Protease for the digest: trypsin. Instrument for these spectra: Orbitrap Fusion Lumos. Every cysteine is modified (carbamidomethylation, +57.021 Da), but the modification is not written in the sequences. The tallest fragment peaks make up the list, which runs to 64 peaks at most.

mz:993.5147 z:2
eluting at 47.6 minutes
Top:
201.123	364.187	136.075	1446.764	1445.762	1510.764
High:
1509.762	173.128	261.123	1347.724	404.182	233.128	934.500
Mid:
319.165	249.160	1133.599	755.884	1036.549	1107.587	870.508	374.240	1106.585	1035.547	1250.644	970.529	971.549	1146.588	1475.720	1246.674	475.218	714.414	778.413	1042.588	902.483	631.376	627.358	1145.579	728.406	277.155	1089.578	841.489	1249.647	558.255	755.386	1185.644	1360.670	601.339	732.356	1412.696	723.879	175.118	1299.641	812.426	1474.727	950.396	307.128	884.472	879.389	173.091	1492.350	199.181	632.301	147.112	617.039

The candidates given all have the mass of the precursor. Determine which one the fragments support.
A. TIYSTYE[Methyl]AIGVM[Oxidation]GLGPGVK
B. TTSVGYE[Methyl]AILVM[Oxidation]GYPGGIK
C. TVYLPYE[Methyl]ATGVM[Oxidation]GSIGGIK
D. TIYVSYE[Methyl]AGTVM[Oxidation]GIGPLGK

The answer is C, TVYLPYE[Methyl]ATGVM[Oxidation]GSIGGIK.

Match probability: 90%
Peak assignments:
- immonium Y, 136.075
- y1, 147.112
- a2, 173.128
- b2, 201.123
- b3, 364.187
- y4, 374.240
- internal PYE[Methyl], 404.182
- internal PYE[Methyl]A, 475.218
- y7, 631.376
- y8-CH4SO, 714.414
- y15^2, 755.386
- y8, 778.413
- y10-CH4SO, 870.508
- y10, 934.500
- y11-CH4SO, 971.549
- y11, 1035.547
- y11 M+1, 1036.549
- y12-CH4SO, 1042.588
- y12, 1106.585
- y12 M+1, 1107.587
- y13-CH4SO, 1185.644
- y13, 1249.647
- y15-CH4SO, 1445.762
- y15-CH4SO M+1, 1446.764
- y15, 1509.762
- y15 M+1, 1510.764